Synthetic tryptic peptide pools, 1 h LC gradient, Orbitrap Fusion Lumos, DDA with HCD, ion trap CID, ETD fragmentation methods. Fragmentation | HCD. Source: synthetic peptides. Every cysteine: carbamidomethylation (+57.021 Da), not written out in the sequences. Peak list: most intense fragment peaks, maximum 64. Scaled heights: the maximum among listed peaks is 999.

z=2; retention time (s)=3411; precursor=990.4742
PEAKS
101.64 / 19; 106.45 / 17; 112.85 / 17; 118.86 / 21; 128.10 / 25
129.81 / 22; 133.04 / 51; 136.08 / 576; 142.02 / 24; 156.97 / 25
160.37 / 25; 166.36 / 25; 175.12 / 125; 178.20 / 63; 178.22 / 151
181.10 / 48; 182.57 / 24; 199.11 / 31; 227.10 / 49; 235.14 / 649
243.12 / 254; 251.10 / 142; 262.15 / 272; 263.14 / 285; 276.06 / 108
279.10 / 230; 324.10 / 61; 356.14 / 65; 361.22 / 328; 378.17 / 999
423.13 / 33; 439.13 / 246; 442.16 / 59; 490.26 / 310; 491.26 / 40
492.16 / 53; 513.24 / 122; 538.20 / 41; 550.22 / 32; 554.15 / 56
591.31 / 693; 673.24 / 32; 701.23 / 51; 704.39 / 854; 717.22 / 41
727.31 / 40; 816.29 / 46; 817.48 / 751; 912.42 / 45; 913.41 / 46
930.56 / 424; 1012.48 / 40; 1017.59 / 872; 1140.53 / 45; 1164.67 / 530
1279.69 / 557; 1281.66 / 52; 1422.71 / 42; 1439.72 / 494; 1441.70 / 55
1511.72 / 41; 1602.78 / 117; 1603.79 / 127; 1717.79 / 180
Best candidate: VYDYCDFSLLLTEVSR (0.99)
Modified residues: only the fixed ones
Elemental formula: C89H134N20O29S
Error: -0.4 ppm
Matched intensity: 86%
Cleavages seen: 14 of 15
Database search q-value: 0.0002
Observed mass: 1978.934 Da
Order not shown by the fragments: V1-Y2
Identified fragments: b3 (378.17) | y9 (1017.59) | y6 (704.39) | y7 (817.48) | y5 (591.31) | a2 (235.14) | imm. Y (136.08) | y11 (1279.69) | y10 (1164.67) | y12 (1439.72) | y8 (930.56) | y3 (361.22) | y4 (490.26) | b2 (263.14) | y2 (262.15) | int DYC (439.13) | int YD (279.10) | y14 (1717.79) | int YD-CO (251.10) | y13 iso1 (1603.79) | y1 (175.12) | y13 (1602.78) | int CD (276.06) | int YC (324.10) | int YDY (442.16) | int DYCD (554.15) | imm. C(cam) (133.04) | b6 (816.29) | y4 iso1 (491.26) | int CDF (423.13)